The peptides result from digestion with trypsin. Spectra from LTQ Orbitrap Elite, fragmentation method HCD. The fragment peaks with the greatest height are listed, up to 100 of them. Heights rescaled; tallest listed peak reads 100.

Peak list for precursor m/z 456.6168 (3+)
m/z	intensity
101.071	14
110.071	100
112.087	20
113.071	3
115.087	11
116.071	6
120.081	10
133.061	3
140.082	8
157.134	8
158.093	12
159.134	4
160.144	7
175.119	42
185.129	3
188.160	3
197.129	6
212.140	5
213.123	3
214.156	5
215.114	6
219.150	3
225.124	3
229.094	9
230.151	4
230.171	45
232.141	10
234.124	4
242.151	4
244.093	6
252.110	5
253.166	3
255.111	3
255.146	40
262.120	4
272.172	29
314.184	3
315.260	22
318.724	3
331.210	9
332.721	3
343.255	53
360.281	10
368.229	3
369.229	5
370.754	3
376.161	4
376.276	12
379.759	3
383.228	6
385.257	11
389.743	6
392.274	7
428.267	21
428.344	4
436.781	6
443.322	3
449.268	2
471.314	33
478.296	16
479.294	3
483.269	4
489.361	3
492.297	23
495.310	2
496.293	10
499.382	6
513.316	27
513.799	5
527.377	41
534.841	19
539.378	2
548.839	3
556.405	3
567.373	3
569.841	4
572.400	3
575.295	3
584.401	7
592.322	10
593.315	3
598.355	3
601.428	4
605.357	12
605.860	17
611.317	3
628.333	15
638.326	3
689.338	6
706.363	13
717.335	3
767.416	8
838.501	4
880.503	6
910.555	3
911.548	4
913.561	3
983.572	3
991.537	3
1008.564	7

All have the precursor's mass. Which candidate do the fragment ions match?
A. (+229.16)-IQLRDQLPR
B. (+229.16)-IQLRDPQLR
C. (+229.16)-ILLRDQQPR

The answer is A. Series b and y, matched ions: 12 for A, 9 for B and 4 for C.

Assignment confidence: 99%
Peak annotations:
101.071,imm. Q
112.087,imm. R-NH3
158.093,y1-NH3
175.119,y1
230.171,tag ion
255.146,y2-NH3
272.172,y2
315.260,a1
343.255,b1
368.229,y3-NH3
370.754,b4^2
385.257,y3
428.267,b5^2
443.322,a2
449.268,y7^2
471.314,b2
492.297,b6^2
496.293,y4-NH3
513.316,y4
548.839,b7^2
556.405,a3
567.373,b3-NH3
584.401,b3
611.317,y5-NH3
767.416,y6-NH3
838.501,b5-NH3
880.503,y7-NH3
1008.564,y8-NH3
Likely co-fragmented peptide: (+229.16)-ILAHNNFVGR [z=3] - y2 232.141, y3 331.210, b3 527.377, y5 592.322, y6 706.363